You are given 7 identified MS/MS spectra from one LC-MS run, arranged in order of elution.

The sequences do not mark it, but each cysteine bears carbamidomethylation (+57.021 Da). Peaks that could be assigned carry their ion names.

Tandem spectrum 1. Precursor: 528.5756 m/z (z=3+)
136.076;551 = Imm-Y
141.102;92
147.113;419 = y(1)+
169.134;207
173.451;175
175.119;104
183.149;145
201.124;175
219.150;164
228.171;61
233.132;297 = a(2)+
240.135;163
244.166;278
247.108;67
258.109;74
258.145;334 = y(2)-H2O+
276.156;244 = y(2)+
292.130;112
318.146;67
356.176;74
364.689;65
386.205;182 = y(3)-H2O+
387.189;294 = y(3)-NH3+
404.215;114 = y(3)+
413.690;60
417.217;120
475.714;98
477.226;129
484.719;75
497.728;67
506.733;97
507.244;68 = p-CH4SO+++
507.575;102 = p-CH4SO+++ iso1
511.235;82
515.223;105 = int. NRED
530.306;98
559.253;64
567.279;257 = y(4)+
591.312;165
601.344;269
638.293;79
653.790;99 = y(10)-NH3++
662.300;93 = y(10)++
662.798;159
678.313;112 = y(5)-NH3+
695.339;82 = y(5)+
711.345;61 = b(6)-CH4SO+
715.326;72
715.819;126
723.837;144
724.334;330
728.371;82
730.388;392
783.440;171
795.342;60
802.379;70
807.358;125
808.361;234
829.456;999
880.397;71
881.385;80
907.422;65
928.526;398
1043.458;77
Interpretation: M(+15.99)LNREDNQYQEK
Confidence: 99%
Modifications: oxidation on M1; Chemical formula: C64H102N20O25S; Calculated monoisotopic mass: 1582.7046 Da; Neutral mass: 1582.705 Da

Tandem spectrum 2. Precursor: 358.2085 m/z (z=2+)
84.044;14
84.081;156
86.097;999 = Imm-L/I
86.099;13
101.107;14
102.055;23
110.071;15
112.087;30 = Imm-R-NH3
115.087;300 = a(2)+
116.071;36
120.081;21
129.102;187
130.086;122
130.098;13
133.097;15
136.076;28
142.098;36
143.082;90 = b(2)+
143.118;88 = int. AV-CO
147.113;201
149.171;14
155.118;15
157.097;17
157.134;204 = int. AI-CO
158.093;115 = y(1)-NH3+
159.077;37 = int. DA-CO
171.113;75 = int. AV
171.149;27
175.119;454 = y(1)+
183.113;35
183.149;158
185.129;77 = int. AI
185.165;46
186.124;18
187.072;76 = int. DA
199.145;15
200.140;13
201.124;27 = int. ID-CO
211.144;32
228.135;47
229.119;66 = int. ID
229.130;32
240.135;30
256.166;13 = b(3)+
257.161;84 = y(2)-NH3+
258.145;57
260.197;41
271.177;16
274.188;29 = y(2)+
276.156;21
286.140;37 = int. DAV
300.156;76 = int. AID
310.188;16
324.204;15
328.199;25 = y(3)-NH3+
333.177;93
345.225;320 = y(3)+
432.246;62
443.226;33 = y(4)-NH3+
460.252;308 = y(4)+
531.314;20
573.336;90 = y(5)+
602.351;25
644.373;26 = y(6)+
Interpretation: AAIDAVR
Confidence: 99%
Modifications: none; Chemical formula: C30H54N10O10; Calculated monoisotopic mass: 714.4024 Da; Neutral mass: 714.402 Da

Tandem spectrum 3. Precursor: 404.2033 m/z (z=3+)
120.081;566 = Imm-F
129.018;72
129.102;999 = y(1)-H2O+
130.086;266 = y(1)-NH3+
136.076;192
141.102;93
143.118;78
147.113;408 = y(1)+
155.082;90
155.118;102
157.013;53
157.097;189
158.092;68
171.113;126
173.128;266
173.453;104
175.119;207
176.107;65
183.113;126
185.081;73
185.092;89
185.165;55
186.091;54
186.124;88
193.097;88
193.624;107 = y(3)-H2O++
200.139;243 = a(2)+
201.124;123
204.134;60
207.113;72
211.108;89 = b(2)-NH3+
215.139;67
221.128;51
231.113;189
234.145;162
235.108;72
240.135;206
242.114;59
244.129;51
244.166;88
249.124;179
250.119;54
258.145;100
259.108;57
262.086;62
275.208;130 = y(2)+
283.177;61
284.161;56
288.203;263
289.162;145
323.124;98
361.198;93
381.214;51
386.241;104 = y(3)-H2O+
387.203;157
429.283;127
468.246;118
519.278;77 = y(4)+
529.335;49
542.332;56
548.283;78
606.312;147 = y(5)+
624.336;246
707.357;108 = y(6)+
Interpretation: NLEFTSDEKK
Confidence: 99%
Modifications: none; Chemical formula: C52H83N13O20; Calculated monoisotopic mass: 1209.5877 Da; Neutral mass: 1209.588 Da
Apparently also in the isolation window: SPGVSFSK, charge 2, m/z 404.71; its peaks: 185.092: b(2)+, 234.145: y(2)+, 242.114: b(3)+, 381.214: y(3)+, 468.246: y(4)+, 624.336: y(6)+

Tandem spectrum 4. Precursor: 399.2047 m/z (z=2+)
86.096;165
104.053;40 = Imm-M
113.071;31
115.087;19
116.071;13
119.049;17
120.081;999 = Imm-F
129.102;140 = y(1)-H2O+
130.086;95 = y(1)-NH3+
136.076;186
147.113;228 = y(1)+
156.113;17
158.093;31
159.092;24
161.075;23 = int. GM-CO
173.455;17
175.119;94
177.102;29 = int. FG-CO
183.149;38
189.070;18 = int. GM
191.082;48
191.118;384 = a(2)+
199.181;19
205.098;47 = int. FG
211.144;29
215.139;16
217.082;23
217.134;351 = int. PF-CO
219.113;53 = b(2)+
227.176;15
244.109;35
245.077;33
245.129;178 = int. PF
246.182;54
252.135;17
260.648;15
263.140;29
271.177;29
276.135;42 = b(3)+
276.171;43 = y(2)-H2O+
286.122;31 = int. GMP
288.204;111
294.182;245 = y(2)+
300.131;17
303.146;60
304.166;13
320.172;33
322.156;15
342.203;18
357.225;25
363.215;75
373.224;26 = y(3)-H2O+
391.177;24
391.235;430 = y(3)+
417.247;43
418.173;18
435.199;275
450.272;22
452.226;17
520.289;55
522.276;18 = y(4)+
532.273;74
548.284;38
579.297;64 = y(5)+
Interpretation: AFGMPFK
Confidence: 99%
Modifications: none; Chemical formula: C39H56N8O8S; Calculated monoisotopic mass: 796.3942 Da; Neutral mass: 796.395 Da

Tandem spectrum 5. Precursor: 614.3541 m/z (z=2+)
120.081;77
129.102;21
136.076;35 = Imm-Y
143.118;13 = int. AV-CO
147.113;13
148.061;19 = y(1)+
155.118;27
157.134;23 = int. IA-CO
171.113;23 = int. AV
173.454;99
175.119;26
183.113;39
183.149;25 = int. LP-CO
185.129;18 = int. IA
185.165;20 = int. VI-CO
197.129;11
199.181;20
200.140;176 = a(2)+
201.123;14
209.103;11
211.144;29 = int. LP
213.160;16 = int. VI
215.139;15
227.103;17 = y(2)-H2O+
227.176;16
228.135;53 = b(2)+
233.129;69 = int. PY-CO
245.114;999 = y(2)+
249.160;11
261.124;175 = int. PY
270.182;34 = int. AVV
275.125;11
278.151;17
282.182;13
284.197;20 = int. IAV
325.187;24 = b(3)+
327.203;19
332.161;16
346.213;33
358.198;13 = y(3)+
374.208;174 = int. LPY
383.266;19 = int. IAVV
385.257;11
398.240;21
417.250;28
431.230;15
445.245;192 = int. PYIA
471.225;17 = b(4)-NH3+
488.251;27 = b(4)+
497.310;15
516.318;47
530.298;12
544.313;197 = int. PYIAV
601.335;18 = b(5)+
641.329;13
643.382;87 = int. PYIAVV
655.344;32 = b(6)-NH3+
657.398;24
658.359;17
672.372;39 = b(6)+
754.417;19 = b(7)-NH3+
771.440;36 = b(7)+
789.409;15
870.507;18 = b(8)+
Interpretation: NLPYIAVVIPE
Confidence: 99%
Modifications: none; Chemical formula: C59H94N12O16; Calculated monoisotopic mass: 1226.6911 Da; Neutral mass: 1226.694 Da

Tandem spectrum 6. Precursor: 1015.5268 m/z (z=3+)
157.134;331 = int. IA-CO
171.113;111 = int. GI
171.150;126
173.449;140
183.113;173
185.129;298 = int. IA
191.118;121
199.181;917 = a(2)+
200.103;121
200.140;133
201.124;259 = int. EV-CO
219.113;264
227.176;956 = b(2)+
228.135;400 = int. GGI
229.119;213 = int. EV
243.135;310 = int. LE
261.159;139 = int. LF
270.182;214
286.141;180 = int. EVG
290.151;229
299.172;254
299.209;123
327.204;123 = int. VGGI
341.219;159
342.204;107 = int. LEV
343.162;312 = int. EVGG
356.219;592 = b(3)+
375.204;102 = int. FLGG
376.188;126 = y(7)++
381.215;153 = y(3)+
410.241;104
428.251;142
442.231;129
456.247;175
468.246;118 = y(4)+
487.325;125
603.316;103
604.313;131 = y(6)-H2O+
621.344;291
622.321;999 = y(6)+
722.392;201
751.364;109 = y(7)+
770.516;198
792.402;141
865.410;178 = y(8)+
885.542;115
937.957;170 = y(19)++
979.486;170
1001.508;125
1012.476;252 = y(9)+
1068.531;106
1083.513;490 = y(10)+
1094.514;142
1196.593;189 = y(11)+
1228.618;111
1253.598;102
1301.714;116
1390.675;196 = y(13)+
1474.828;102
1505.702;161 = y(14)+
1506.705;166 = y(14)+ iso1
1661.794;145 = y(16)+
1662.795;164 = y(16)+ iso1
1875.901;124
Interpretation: ILEVGGIDLFLGGVGVDGHIAFNEPGSSFK
Confidence: 90%
Modifications: none; Chemical formula: C140H214N34O42; Calculated monoisotopic mass: 3043.5655 Da; Neutral mass: 3043.559 Da
Apparently also in the isolation window: AFAINLVDASAADGIINLLK, charge 2, m/z 1015.07; its peaks: 219.113: b(2)+, 290.151: b(3)+, 487.325: y(4)+, 770.516: y(7)+, 885.542: y(8)+

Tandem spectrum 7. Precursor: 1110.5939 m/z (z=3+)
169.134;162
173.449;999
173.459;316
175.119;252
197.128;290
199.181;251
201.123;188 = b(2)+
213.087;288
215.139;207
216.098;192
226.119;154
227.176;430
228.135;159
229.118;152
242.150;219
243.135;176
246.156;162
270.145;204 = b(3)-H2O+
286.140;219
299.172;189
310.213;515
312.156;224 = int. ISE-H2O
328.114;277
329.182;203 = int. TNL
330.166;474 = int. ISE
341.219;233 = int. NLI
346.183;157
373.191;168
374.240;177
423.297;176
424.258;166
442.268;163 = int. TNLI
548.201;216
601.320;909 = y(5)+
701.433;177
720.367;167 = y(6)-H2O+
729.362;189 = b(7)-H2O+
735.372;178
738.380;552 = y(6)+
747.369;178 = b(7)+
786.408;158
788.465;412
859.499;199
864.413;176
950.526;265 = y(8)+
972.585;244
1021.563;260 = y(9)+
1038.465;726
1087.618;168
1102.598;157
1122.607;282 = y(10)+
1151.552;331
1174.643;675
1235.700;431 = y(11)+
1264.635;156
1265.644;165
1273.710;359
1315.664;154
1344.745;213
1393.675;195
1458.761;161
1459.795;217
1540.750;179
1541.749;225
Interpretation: ISSMTNLISEIVVTEYNSILTAVIHPDLEK
Confidence: 90%
Modifications: none; Chemical formula: C148H245N35O49S; Calculated monoisotopic mass: 3328.7476 Da; Neutral mass: 3328.760 Da
Apparently also in the isolation window: QLMPQTVILGEMALSGSINAVSDLASTLQIAR, charge 3, m/z 1109.93; its peaks: 175.119: y(1)+, 242.150: b(2)+, 246.156: y(2)+, 373.191: b(3)+, 701.433: y(6)+, 788.465: y(7)+, 859.499: y(8)+, 972.585: y(9)+, 1174.643: y(11)+, 1273.710: y(12)+, 1344.745: y(13)+

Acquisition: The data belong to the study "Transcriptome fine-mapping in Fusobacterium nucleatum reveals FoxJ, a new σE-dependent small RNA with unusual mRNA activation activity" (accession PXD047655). In terms of species, the sample is from Fusobacterium nucleatum subsp. nucleatum ATCC 23726. Experimental condition: strain: ATCC 23726; material: cells; genome: NZ_CP028109.1. Proteolysis was carried out with trypsin. Acquisition: HCD on Orbitrap Fusion.